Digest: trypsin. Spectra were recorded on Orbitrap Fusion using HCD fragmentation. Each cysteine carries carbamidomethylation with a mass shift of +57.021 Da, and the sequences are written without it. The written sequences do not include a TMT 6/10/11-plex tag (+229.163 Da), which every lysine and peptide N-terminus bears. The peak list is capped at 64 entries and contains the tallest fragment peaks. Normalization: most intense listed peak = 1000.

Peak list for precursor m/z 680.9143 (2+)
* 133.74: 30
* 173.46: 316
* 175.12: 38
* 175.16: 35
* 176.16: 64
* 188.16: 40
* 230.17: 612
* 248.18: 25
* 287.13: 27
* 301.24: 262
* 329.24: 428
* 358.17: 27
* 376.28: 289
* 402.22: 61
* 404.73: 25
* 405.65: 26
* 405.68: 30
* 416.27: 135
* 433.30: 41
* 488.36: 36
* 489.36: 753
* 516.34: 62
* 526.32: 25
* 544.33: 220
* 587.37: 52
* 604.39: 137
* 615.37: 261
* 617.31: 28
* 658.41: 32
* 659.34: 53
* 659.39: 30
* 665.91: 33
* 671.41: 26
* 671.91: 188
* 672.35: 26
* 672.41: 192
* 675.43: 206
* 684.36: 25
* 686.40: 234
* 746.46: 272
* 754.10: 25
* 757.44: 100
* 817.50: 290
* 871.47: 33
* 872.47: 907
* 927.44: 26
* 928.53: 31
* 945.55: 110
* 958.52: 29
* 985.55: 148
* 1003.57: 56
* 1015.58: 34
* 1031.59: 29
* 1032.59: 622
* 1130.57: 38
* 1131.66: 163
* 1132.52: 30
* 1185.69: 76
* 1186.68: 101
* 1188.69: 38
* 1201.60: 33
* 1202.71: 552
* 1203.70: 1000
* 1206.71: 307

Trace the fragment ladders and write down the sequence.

With m/z 680.9143 and charge 2+, the precursor has a neutral mass of 1359.814 Da.

Starting from water plus a proton (19.018), the y series reads from the C-terminus:
y1 376.28: +357.26 = K(+229.16)
y2 489.36: +113.08 = L/I
y3 604.39: +115.03 = D
y4 675.43: +71.04 = A
y5 746.46: +71.03 = A
y6 817.50: +71.04 = A
y7 945.55: +128.05 = Q
y8 1032.59: +87.04 = S
Last y ion to MH+: 328.23 = V with the terminal +229.16

Series: b; read from: N-terminus; start: a proton (1.007):
b1 329.24: +328.23 = V with the terminal +229.16
b2 416.27: +87.03 = S
b3 544.33: +128.06 = Q
b4 615.37: +71.04 = A
b5 686.40: +71.03 = A
b6 757.44: +71.04 = A
b7 872.47: +115.03 = D
b8 985.55: +113.08 = L/I
Gap from the last b ion to MH+ - H2O: 357.26 = K(+229.16)

The spectrum matches VSQAAADLK, whose calculated mass is 1359.813 Da. The masses do not tell L from I, so that choice is not read from the ladders.

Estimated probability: 99%
Interpreted peaks: 230.17 is whole tag | 287.13 is int SQA | 301.24 is a1 | 329.24 is b1 | 358.17 is int SQAA | 376.28 is y1 | 416.27 is b2 | 489.36 is y2 | 516.34 is a3 | 526.32 is b3-H2O | 544.33 is b3 | 587.37 is a4 | 604.39 is y3 | 615.37 is b4 | 658.41 is a5 | 671.91 is parent-H2O 2+ | 672.41 is parent-H2O 2+ M+1 | 675.43 is y4 | 686.40 is b5 | 746.46 is y5 | 757.44 is b6 | 817.50 is y6 | 872.47 is b7 | 928.53 is y7-NH3 | 945.55 is y7 | 985.55 is b8 | 1032.59 is y8